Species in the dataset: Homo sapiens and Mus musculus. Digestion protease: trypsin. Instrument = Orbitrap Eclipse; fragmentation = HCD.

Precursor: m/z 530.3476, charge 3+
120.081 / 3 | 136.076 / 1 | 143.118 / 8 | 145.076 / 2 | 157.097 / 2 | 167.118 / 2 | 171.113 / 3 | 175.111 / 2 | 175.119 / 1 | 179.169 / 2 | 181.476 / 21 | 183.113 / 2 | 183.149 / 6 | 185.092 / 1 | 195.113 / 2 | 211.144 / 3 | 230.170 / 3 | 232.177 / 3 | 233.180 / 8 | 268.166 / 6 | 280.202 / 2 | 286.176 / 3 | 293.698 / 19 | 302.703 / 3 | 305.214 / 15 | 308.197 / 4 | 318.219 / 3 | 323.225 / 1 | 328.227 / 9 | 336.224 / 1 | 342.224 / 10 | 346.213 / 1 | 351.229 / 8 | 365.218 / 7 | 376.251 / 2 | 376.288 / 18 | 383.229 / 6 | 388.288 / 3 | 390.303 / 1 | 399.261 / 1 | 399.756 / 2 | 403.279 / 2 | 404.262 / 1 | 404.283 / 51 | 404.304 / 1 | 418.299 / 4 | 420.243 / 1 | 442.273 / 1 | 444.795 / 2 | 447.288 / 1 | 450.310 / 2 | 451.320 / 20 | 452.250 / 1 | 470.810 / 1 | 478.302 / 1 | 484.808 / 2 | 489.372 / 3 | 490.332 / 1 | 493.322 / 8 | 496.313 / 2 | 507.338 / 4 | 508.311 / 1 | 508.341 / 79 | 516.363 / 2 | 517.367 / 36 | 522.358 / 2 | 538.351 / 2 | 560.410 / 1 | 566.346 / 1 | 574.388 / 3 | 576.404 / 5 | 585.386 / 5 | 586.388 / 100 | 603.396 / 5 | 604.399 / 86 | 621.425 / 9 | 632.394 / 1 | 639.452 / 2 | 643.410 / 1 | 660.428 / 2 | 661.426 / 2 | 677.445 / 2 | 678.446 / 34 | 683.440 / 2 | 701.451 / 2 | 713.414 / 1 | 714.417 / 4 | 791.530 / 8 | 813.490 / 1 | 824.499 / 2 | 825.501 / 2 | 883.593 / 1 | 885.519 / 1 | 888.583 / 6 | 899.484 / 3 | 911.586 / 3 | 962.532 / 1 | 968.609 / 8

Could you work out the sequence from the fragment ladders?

Precursor m/z 530.3476 at 3+ works out to 1588.021 Da neutral mass.

y fragments, read from the C-terminus, starting with one water and one proton (19.018):
y1 451.320: +432.302 = K(+304.21)
y2 508.341: +57.021 = G
y3 621.425: +113.084 = L/I
y4 678.446: +57.021 = G
y5 791.530: +113.084 = L/I
y6 888.583: +97.053 = P
Remainder from the last y ion to MH+: 700.45 = a gap (residues unknown)

In the b series, reading runs from the N-terminus and begins at a proton (1.007):
b1 404.283: +403.276 = V with the terminal +304.21
b2 517.367: +113.084 = L/I
b3 604.399: +87.032 = S
b4 701.451: +97.052 = P
b6 911.586: +210.135 = perhaps L/I + P (order unknown)
b7 968.609: +57.023 = G
Taking water and the last b ion from MH+ leaves 602.41 = a gap (residues unknown)

The peptide assignment is [+304.2071]-VISPPLGLGK[+304.2071], for which the calculated mass is 1588.021 Da. These steps cannot tell L from I.

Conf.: 99%
Peak annotations:
451.320: y1
508.341: y2
621.425: y3
678.446: y4
791.530: y5
888.583: y6
444.795: y6^2
493.322: y7^2
404.283: b1
517.367: b2
604.399: b3
701.451: b4
911.586: b6
968.609: b7
490.332: y2-H2O
302.703: y3-NH3^2
661.426: y4-NH3
484.808: y7-NH3^2
586.388: b3-H2O
683.440: b4-H2O
376.288: a1
489.372: a2
576.404: a3
883.593: a6
143.118: LG-CO internal
157.097: SP-CO internal
167.118: PP-CO internal
171.113: LG internal
183.149: PL-CO internal
185.092: SP internal
195.113: PP internal
211.144: PL internal
268.166: PLG internal
308.197: PPL internal
365.218: PPLG internal
478.302: PPLGL internal
305.214: cleaved tag